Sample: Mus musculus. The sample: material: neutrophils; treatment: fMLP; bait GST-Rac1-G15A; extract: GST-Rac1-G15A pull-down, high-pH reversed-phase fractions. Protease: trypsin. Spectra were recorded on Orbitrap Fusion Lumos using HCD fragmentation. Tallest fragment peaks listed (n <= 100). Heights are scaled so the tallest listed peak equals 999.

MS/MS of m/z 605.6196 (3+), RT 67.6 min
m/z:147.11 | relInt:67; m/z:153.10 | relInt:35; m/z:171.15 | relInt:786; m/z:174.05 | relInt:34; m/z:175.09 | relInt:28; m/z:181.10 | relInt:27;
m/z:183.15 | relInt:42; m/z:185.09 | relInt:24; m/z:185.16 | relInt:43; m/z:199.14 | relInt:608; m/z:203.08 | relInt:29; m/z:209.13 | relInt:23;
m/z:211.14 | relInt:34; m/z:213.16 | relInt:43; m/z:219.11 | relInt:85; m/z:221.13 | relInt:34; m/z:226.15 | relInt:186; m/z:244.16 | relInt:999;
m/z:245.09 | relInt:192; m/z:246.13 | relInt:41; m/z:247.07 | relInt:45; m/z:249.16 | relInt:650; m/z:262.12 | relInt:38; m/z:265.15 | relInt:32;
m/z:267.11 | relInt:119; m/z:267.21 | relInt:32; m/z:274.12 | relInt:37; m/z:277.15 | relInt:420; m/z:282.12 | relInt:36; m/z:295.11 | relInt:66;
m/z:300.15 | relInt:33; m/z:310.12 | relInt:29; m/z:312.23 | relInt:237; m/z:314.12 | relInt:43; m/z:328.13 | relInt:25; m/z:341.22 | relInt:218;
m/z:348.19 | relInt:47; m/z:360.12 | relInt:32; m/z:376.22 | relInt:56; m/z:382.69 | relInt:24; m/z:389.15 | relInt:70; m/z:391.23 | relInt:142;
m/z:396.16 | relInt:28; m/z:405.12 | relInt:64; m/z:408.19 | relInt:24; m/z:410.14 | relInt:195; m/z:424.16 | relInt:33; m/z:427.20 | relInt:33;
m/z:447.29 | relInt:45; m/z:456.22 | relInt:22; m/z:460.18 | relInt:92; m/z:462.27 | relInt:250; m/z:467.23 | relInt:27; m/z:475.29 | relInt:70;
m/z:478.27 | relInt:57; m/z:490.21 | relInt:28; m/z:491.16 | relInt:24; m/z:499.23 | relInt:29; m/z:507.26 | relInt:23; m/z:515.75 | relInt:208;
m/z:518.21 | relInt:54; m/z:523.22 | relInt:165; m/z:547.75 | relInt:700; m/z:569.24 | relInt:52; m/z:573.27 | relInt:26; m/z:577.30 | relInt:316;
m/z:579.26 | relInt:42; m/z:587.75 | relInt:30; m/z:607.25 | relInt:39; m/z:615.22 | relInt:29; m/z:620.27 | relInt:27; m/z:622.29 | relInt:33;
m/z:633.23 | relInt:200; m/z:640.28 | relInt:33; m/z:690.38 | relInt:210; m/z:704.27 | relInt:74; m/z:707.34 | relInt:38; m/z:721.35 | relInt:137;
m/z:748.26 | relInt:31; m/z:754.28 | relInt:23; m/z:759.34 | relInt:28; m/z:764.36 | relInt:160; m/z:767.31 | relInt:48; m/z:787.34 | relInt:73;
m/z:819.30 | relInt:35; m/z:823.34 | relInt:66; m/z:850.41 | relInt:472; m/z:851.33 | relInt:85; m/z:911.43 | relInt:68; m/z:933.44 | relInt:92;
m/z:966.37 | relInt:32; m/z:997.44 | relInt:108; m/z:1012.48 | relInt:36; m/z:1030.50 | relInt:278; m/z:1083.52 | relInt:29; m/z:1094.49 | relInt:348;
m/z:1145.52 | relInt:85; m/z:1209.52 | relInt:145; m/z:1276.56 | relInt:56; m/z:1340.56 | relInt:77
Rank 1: VVLYMDPM[+15.9949]C[+57.0215]LDAFPK
Confidence: 99%
Formula: C82H127N17O23S3
Matched intensity: 82%
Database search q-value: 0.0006
Neutral mass: 1813.837 Da
Cleavage: one end was not made by the enzyme
Residues the ladder does not order: none
Assignments: 147.11 y1+; 171.15 a2+; 185.16 int VL-CO; 199.14 b2+; 213.16 int VL; 219.11 int AF; 226.15 y2-H2O+; 244.16 y2+; 245.09 int PM[+15.9949]; 246.13 int C[+57.0215]L-CO; 247.07 int MD; 249.16 int LY-CO; 267.11 int YM-CO; 274.12 int C[+57.0215]L; 277.15 int LY; 295.11 int YM; 300.15 int LDA; 312.23 b3+; 360.12 int DPM[+15.9949]; 376.22 int VLY; 389.15 int C[+57.0215]LD; 391.23 y3+; 405.12 int PM[+15.9949]C[+57.0215]; 408.19 int LYM; 410.14 int YMD; 447.29 a4+; 460.18 int C[+57.0215]LDA; 462.27 y4+; 467.23 y8-CH4SO++; 475.29 b4+; 491.16 int MDPM[+15.9949]; 499.23 y8++; 507.26 int VLYM; 515.75 y9-CH4SO++; 518.21 int PM[+15.9949]C[+57.0215]L; 523.22 int LYMD; 547.75 y9++; 577.30 y5+; 633.23 int PM[+15.9949]C[+57.0215]LD; 690.38 y6+; 704.27 int PM[+15.9949]C[+57.0215]LDA; 721.35 b6+; 850.41 y7+; 933.44 y8-CH4SO+; 997.44 y8+; 1030.50 y9-CH4SO+; 1094.49 y9+; 1145.52 y10-CH4SO+; 1209.52 y10+; 1276.56 y11-CH4SO+; 1340.56 y11+